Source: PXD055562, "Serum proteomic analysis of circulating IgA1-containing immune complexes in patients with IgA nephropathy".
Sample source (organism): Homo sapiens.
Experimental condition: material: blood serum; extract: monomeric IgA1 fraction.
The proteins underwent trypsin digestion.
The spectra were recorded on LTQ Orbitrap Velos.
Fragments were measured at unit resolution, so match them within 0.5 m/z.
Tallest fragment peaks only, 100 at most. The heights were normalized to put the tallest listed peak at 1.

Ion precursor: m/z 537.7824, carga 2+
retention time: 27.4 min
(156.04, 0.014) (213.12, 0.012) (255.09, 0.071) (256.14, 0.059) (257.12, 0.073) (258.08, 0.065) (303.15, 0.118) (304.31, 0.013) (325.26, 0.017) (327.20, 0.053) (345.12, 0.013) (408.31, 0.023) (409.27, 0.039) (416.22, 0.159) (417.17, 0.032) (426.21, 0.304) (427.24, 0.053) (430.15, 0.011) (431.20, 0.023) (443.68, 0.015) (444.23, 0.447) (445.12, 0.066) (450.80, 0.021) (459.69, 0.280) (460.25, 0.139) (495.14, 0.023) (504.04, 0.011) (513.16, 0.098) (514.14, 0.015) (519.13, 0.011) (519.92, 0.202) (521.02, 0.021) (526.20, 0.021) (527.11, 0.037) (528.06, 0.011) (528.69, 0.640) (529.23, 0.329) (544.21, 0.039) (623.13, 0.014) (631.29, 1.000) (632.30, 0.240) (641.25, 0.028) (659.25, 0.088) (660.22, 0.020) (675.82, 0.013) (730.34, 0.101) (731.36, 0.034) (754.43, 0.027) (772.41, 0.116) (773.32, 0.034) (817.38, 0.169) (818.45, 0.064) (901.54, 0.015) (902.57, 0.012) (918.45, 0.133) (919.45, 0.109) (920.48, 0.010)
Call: GVTSVSQIFH
Chance of being right: 99%
Theoretical neutral mass: 1073.5506 Da; Mass error: -0.3 ppm; Share of listed intensity explained: 77%; Backbone bonds with an ion: 8 of 9; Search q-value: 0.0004; Observed mass: 1073.550 Da
Matched peaks: 156.04 (y1); 303.15 (y2); 416.22 (y3); 544.21 (y4); 631.29 (y5); 730.34 (y6); 817.38 (y7); 409.27 (y7++); 918.45 (y8); 459.69 (y8++); 258.08 (b3); 444.23 (b5); 659.25 (b7); 772.41 (b8); 526.20 (y4-H2O); 327.20 (b4-H2O); 426.21 (b5-H2O); 513.16 (b6-H2O); 641.25 (b7-H2O); 754.43 (b8-H2O); 528.69 (precursor-H2O++); 417.17 (y3 M+1); 445.12 (b5 M+1); 514.14 (b6-H2O M+1); 632.30 (y5 M+1); 660.22 (b7 M+1); 731.36 (y6 M+1); 773.32 (b8 M+1); 818.45 (y7 M+1)